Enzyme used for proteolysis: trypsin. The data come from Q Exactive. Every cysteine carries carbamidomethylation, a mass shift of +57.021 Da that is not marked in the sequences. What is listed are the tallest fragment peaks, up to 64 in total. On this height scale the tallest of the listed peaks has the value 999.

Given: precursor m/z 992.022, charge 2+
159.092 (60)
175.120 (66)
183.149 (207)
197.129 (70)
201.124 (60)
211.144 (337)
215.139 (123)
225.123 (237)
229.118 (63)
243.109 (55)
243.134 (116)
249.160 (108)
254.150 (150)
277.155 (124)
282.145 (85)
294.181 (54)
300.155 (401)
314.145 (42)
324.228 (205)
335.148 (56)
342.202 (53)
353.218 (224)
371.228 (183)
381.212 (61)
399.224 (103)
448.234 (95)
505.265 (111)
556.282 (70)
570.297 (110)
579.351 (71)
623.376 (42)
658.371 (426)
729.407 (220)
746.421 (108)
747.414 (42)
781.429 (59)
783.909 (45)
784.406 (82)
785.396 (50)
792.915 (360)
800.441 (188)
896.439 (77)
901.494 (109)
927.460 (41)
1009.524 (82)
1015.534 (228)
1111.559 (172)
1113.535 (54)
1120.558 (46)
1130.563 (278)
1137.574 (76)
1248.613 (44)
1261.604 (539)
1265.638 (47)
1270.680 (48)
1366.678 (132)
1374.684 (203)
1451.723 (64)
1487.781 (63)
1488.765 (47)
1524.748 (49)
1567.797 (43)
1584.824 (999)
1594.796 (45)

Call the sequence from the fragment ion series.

A precursor at m/z 992.022 with charge 2+ means a neutral mass of 1982.029 Da.

Reading the y ions from the C-terminus, with water plus a proton (19.018) as the start:
y1 175.120: +156.102 = R
y2 335.148: +160.028 = C(+57.02)
y3 448.234: +113.086 = L/I
y5 658.371: +210.137 = a gap (could be L/I + P, in either order)
y6 729.407: +71.036 = A
y7 800.441: +71.034 = A
y8 901.494: +101.053 = T
y9 1015.534: +114.040 = N
y10 1130.563: +115.029 = D
y11 1261.604: +131.041 = M
y12 1374.684: +113.080 = L/I
y13 1487.781: +113.097 = L/I
y14 1584.824: +97.043 = P
From: last y ion; to: whole peptide (MH+); difference: 398.21 = unidentified residues

b series, N-terminal residue first, counted from a proton (1.007):
b2 243.134: +242.127 = a gap (could be E + L/I, or K + N, in either order)
b3 300.155: +57.021 = G
b4 399.224: +99.069 = V

Reading, N- to C-terminus: [242.127 Da]GVPLLMDNTAA[210.137 Da]LCR (unresolved stretches are given as masses). Leu and Ile weigh the same, so both are written L.

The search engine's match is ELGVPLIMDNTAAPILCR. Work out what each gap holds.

The gap of 242.127 is EL, calculated 242.127.
The gap of 210.137 is PI, calculated 210.137.
Peptide mass: 1982.033 Da (calculated).

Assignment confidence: 0.99
Peak identities:
m/z 175.120: y1
m/z 335.148: y2
m/z 448.234: y3
m/z 658.371: y5
m/z 729.407: y6
m/z 800.441: y7
m/z 901.494: y8
m/z 1015.534: y9
m/z 1130.563: y10
m/z 1261.604: y11
m/z 1374.684: y12
m/z 1487.781: y13
m/z 1584.824: y14
m/z 792.915: y14 2+
m/z 243.134: b2
m/z 300.155: b3
m/z 399.224: b4
m/z 1113.535: y10-NH3
m/z 1567.797: y14-NH3
m/z 783.909: y14-H2O 2+
m/z 784.406: y14-NH3 2+
m/z 225.123: b2-H2O
m/z 282.145: b3-H2O
m/z 381.212: b4-H2O
m/z 215.139: a2
m/z 371.228: a4
m/z 183.149: int PL-CO
m/z 197.129: int VP
m/z 211.144: int PL
m/z 254.150: int GVP
m/z 324.228: int PLI
m/z 353.218: int AAPI
m/z 570.297: int PLIMD